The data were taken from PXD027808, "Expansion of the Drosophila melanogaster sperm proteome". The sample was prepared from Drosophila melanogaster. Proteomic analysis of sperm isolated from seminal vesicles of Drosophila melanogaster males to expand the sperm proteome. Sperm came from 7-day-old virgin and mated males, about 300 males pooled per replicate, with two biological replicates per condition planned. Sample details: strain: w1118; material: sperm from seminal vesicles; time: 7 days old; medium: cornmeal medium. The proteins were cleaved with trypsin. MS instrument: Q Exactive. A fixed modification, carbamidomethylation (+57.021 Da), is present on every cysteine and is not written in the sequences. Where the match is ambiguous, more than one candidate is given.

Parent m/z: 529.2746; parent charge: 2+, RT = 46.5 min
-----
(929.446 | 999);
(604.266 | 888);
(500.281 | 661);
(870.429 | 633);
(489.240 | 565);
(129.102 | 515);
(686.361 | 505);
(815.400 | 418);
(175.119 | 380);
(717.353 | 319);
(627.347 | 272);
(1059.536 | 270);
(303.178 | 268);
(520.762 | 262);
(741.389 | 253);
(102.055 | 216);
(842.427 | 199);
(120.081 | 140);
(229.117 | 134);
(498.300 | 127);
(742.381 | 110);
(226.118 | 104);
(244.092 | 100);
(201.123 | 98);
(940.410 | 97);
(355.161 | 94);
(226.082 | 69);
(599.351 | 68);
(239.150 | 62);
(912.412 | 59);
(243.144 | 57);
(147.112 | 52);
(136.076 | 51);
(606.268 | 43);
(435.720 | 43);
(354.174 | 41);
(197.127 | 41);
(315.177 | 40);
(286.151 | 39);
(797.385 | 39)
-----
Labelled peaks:
ion	m/z
y7	929.45
y4	500.28
y5	686.36
y6	815.40
y1	175.12
parent-NH3²⁺	520.76
immonium E	102.06
b2-NH3	226.12
b3-NH3	355.16
y7-NH3	912.41
b2	243.14
b3-H2O	354.17
y6-H2O	797.39
Candidate: KNEWPLDR, probability 99%
PTMs: none
Molecular formula: C47H72N14O14
Theoretical neutral mass: 1056.5352 Da
Mass error: -0.6 ppm
Explained intensity: 41%
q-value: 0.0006
Order not fixed by the main ion series: P5-D7